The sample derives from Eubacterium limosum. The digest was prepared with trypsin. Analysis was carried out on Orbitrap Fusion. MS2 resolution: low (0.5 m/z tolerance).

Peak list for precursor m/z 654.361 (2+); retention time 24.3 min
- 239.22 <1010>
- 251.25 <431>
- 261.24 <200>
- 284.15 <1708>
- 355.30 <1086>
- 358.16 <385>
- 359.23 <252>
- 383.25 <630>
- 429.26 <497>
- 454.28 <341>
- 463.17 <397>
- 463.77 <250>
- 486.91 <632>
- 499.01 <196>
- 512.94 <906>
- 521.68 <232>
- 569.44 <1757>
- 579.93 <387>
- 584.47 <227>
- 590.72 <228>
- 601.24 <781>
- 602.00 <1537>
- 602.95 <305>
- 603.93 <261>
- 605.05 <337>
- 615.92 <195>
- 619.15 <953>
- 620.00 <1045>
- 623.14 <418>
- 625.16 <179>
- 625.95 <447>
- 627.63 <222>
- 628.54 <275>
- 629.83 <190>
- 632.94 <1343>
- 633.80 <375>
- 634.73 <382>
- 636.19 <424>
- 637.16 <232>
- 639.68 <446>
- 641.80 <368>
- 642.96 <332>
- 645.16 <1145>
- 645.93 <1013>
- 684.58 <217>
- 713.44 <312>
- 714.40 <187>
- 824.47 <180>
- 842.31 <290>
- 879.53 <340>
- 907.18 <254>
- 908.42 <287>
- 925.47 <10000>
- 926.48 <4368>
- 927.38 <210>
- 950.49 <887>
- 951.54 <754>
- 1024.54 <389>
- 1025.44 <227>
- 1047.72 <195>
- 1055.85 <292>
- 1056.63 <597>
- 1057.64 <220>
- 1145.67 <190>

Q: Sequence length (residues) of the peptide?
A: Peptide length = 12 residues.

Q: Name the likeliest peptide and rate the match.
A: VALVPDHFAPNK (high)

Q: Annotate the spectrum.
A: 261.24 -> y2 +NK, 358.16 -> y3 +P, 429.26 -> y4 +A, 713.44 -> y6 +HF, 925.47 -> y8 +PD, 1024.54 -> y9 +V, 512.94 -> y9^2, 569.44 -> y10^2 +L, 284.15 -> b3 +VAL, 383.25 -> b4 +V, 879.53 -> b8, 950.49 -> b9 +A, 908.42 -> y8-NH3, 355.30 -> a4, 645.16 -> p-H2O^2, 926.48 -> y8 M+1, 1025.44 -> y9 M+1

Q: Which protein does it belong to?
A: 3-isopropylmalate dehydratase large subunit (leuC, A0ABT5UQS7), residues 60 to 71 (shared; other genes: 1).